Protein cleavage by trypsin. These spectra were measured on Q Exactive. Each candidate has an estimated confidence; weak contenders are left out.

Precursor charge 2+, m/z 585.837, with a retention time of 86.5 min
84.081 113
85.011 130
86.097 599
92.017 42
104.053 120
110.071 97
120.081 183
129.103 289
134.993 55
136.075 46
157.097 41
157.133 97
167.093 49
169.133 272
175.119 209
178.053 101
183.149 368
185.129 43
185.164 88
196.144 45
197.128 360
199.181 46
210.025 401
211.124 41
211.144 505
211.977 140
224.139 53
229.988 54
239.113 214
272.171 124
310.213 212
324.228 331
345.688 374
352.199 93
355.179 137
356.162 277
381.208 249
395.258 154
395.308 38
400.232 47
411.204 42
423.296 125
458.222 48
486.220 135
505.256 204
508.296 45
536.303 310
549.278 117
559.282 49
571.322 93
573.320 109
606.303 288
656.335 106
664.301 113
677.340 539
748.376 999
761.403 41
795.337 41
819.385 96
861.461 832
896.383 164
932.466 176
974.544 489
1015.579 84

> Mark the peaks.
{"imm(L/I)": 86.097, "imm(M)": 104.053, "internal LA-CO": 157.133, "a2": 169.133, "y1": 175.119, "internal PL-CO": 183.149, "internal LA": 185.129, "b2": 197.128, "internal PL": 211.144, "b3": 310.213, "internal PLL": 324.228, "b4": 423.296, "y5": 505.256, "y11(2+)": 536.303, "y6": 606.303, "y7": 677.340, "y8": 748.376, "y9": 861.461, "y10": 974.544}

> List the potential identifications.
VPLLAATGMAAR
Confidence: 0.99

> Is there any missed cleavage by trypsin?
The peptide contains none.

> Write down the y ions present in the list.
y1, y5, y6, y7, y8, y9, y10 and y11.

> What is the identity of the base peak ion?
The peak at m/z 748.376 comes from y8, that is, the last 8 residues (AATGMAAR), charge 1+.